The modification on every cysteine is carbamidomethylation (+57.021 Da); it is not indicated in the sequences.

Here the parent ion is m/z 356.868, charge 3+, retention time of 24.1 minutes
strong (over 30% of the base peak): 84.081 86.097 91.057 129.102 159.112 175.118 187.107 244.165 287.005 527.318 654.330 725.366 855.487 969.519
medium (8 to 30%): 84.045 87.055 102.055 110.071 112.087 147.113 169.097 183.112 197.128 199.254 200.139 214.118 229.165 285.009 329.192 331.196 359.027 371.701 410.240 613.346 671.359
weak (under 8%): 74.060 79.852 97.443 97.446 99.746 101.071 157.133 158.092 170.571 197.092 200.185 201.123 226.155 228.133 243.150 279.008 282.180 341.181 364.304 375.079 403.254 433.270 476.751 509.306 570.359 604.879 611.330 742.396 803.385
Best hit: VNLAGERPGR [confident, 99%]
Molecular formula: C44H77N17O14 | Calculated mass: 1067.5836 Da | Explained intensity: 41% | Bonds covered: 7 of 9 | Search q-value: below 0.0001 | Protein match: Putative eukaryotic translation initiation factor 4h (G4VHL6)
Fragment matches: imm(L/I) 86.10, y8 855.49, y9 969.52, y7-NH3 725.37, y6-NH3 654.33, y1 175.12, y3 329.19, y7(2+) 371.70, b2 214.12, imm(E-H2O) 84.05, imm(E) 102.06, imm(N) 87.06, imm(R-NH3) 112.09, y6 671.36, b2-NH3 197.09, y9-NH3(2+) 476.75, y7 742.40, y1-NH3 158.09, y4(2+) 243.15

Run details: The sample was obtained from Schistosoma mansoni. Sample conditions: material: esophageal fragment of adult worm; time: adult, 45 days after mouse infection. The protease here was trypsin. Spectra were acquired on Q Exactive HF.